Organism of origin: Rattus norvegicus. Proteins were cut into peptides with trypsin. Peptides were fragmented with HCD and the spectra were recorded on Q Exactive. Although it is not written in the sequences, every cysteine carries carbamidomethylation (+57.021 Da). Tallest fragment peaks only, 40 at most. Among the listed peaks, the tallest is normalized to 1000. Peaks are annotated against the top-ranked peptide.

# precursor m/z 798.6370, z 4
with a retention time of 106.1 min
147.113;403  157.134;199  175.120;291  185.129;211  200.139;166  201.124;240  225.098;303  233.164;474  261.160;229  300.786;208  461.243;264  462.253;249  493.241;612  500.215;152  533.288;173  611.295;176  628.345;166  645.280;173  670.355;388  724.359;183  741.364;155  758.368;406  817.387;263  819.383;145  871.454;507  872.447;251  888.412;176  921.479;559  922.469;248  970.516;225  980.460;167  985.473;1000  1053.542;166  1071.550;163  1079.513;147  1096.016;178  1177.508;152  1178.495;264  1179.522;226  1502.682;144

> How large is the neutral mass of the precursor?
3190.519 Da; that is (m/z − 1.00728) times 4.

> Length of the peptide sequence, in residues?
The peptide has 28 residues.

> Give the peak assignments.
147.11 y1, 157.13 internal LA-CO, 185.13 internal LA, 201.12 internal LS, 225.10 internal SH, 233.16 a2, 261.16 b2, 461.24 y9-CH4SO 2+, 462.25 y4, 493.24 y9 2+, 533.29 y5, 628.35 b11 2+, 645.28 b5, 670.36 y6, 758.37 b6, 817.39 y7, 871.45 b7, 888.41 y8, 921.48 y9-CH4SO, 922.47 b16 2+, 970.52 b8, 985.47 y9, 1053.54 b9-H2O, 1071.55 b9, 1502.68 y14

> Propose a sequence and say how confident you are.
1. FLSHCLLVTLACHHPGDFTPAM[Oxidation]HASLDK - almost certain, 99%

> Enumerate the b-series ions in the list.
b2, b5, b6, b7, b8, b9, b11 and b16.

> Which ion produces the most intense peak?
The peak at m/z 985.473 is assigned to y9, which represents the last 9 residues (PAMHASLDK), charge 1+.

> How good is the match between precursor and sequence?
The m/z should be 798.6360 in theory, so the error is +1.2 ppm.